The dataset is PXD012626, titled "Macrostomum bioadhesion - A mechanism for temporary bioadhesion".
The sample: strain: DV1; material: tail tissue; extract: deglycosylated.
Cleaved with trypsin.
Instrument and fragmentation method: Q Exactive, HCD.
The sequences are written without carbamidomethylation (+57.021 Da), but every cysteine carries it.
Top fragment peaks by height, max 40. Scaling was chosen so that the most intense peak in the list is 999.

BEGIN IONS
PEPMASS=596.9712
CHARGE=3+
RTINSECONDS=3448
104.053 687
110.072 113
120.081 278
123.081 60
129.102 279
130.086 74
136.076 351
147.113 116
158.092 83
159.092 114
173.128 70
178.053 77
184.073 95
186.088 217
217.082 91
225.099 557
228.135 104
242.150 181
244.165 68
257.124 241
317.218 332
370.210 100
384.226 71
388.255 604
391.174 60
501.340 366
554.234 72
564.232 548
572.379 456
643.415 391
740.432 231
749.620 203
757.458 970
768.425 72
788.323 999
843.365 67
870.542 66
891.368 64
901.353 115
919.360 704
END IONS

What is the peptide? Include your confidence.
SHPSYTDMINAAIAGLK
Conf.: high, 99%

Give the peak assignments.
147.113,y1 +K
317.218,y3 +GL
388.255,y4 +A
501.340,y5 +I
572.379,y6 +A
643.415,y7 +A
757.458,y8 +N
870.542,y9 +I
225.099,b2 +SH
788.323,b7
919.360,b8 +M
129.102,y1-H2O
130.086,y1-NH3
740.432,y8-NH3
391.174,b4-H2O
554.234,b5-H2O
901.353,b8-H2O
891.368,a8
158.092,internal NA-CO
186.088,internal NA
217.082,internal TD
228.135,internal IN
242.150,internal IAG
257.124,internal NAA
370.210,internal INAA
564.232,internal PSYTD
104.053,imm. M
110.072,imm. H
136.076,imm. Y

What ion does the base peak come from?
Ion: b7. m/z: 788.323. Corresponds to the first 7 residues (SHPSYTD), charge 1+.